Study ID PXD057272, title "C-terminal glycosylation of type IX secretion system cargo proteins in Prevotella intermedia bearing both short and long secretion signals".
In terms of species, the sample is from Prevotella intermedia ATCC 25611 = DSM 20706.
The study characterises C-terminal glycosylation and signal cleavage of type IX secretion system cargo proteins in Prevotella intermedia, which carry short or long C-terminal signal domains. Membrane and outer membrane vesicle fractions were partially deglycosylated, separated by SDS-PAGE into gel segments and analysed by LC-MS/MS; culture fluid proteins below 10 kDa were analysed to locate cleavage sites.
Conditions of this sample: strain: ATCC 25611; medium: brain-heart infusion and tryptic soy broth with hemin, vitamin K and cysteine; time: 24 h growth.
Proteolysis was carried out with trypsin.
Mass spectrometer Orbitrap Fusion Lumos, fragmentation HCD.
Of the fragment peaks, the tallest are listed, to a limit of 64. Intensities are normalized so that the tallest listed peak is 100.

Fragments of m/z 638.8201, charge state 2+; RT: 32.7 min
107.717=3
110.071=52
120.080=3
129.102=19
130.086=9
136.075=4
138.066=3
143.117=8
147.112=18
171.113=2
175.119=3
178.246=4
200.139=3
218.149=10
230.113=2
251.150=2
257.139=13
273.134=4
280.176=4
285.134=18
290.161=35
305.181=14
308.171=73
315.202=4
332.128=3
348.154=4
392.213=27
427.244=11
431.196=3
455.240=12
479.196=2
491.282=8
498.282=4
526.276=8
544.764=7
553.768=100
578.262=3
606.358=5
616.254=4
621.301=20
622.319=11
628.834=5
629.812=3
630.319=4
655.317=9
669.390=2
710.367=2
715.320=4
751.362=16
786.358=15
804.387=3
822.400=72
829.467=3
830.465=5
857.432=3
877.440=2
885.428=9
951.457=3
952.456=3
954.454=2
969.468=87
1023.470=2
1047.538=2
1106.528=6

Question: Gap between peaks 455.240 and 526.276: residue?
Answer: Taking the difference yields 71.036, in agreement with alanine (A), residue mass 71.037.

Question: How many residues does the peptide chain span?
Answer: 12 residues.

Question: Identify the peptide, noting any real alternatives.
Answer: GLHFAEMVSSAK (99%)

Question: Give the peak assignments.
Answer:
553.77,y10++
969.47,y9
308.17,b3
822.40,y8
110.07,imm(H)
290.16,b3-H2O
392.21,y4
129.10,y1-H2O
147.11,y1
285.13,internal HF
751.36,y7
786.36,b7
305.18,y3
257.14,internal HF-CO
455.24,b4
622.32,y6
427.24,a4
218.15,y2
885.43,b8
655.32,b6
130.09,y1-NH3
491.28,y5
143.12,a2
526.28,b5
544.76,y10-H2O++
1106.53,y10
630.32,parent-H2O++ M+1
498.28,a5
348.15,internal FAE
280.18,a3
332.13,internal AEM
952.46,y9-H2O M+1
120.08,imm(F)
629.81,parent-H2O++
200.14,y2-H2O
431.20,internal AEMV
951.46,y9-H2O
804.39,y8-H2O
857.43,a8
954.45,b9-H2O
251.15,internal LH
479.20,internal FAEM
171.11,b2

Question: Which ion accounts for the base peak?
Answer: What appears at m/z 553.768 is y10++, namely the last 10 residues (HFAEMVSSAK), charge 2+.